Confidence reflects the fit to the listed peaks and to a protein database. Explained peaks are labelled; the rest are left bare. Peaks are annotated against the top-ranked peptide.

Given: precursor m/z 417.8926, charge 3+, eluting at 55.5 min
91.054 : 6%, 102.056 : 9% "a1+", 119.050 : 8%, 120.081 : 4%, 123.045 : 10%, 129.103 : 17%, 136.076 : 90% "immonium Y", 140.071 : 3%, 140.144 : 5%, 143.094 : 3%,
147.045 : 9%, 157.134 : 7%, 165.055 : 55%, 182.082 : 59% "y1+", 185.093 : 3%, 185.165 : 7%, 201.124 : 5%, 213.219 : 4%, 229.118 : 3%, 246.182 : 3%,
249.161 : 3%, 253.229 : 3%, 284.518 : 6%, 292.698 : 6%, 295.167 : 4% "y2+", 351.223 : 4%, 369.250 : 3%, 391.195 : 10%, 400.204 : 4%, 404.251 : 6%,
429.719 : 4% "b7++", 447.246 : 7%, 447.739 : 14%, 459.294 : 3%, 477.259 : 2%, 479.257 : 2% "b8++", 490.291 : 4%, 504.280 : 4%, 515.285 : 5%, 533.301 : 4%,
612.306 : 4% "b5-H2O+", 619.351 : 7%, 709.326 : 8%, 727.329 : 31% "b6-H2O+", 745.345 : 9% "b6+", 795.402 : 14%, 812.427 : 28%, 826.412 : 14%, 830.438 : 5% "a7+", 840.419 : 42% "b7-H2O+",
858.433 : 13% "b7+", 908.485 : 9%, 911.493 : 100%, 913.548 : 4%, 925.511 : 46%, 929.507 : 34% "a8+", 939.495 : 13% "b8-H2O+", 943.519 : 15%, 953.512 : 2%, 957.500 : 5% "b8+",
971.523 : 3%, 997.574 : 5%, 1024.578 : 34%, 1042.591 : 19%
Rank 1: ETDRKDLVLY
Confidence: good
PTMs: none | Molecular formula: C55H90N14O19 | Calculated mass: 1250.6507 Da | Error: +4.2 ppm | From protein: Rap guanine nucleotide exchange factor 1 (RAPGEF1, Q13905) | Protein's organism: Homo sapiens | Observed mass: 1250.656 Da | Residues the ladder does not order: E1-D6

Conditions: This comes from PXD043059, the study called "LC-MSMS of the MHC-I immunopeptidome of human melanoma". Sampled organism(s): Homo sapiens. Sample conditions: extract: MHC class I immunoprecipitated peptides. The workflow contained no protease digestion step. MS/MS acquired on orbitrap.